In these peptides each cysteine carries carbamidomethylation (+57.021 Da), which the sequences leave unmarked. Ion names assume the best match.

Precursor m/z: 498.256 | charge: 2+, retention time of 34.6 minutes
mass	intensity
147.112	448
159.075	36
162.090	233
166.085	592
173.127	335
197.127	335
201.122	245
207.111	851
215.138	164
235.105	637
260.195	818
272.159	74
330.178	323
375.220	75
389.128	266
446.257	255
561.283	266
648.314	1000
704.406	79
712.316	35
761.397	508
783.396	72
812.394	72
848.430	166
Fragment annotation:
m/z 147.112: y1
m/z 173.127: int SI-28
m/z 201.122: int SI
m/z 207.111: a2
m/z 235.105: b2
m/z 260.195: y2
m/z 330.178: b3-18
m/z 375.220: y3
m/z 389.128: int SN[Deamidated]AN[Deamidated]
m/z 446.257: y4
m/z 561.283: y5
m/z 648.314: y6
m/z 761.397: y7
m/z 848.430: y8
Match: FSISN[Deamidated]AN[Deamidated]IK
P(correct): 0.99
Calculated monoisotopic mass: 994.4971 Da | Intensity explained: 79% | Cleavages seen: 8 of 8 | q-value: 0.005 | Precursor neutral mass: 994.497 Da | Order not fixed by the main ion series: none

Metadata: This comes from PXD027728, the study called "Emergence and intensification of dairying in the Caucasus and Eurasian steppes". The sample was obtained from Homo sapiens. Digest: trypsin. The instrument used was Q Exactive.